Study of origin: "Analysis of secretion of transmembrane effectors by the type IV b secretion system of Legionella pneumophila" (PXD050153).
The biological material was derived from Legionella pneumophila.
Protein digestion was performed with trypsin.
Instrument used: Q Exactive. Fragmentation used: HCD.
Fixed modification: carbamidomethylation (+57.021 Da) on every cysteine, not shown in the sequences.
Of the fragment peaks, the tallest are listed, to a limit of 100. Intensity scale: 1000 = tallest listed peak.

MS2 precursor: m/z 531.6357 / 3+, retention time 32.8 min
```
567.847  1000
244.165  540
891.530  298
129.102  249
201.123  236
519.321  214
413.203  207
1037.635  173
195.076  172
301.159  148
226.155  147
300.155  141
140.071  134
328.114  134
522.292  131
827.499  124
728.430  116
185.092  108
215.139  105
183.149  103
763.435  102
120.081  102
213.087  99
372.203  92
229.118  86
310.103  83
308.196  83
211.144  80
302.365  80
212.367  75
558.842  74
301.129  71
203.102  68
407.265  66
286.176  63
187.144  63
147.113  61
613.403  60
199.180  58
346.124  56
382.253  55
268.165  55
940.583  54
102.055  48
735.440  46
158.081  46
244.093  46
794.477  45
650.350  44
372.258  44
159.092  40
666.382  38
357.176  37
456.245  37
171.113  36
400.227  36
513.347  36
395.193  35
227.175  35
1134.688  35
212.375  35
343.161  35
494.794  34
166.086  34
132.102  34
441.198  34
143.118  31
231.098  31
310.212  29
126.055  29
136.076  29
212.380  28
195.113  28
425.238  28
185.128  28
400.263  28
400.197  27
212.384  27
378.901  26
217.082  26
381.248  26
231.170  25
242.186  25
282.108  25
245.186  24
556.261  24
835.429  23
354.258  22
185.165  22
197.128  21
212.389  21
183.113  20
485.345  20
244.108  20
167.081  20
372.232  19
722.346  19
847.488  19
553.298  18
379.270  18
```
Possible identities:
  ETDIPPLVDQLKPK [99%]
PTMs: none
Theoretical neutral mass: 1591.8821 Da
Mass error: +2.0 ppm
Explained intensity: 50%
Labelled peaks:
mz,ion
147.113,y1
244.165,y2
372.258,y3
485.345,y4
613.403,y5
728.430,y6
827.499,y7
940.583,y8
1037.635,y9
519.321,y9(2+)
1134.688,y10
567.847,y10(2+)
231.098,b2
346.124,b3
556.261,b5
129.102,y1-18
226.155,y2-18
558.842,y10-18(2+)
213.087,b2-18
328.114,b3-18
441.198,b4-18
102.055,a1
203.102,a2
308.196,int(IPP)
310.212,int(PLV)
343.161,int(VDQ)
357.176,int(DQL)
407.265,int(PPLV)
425.238,int(PLVD)
456.245,int(LVDQ)
522.292,int(PPLVD)
553.298,int(PLVDQ)
650.350,int(PPLVDQ)
666.382,int(PLVDQL)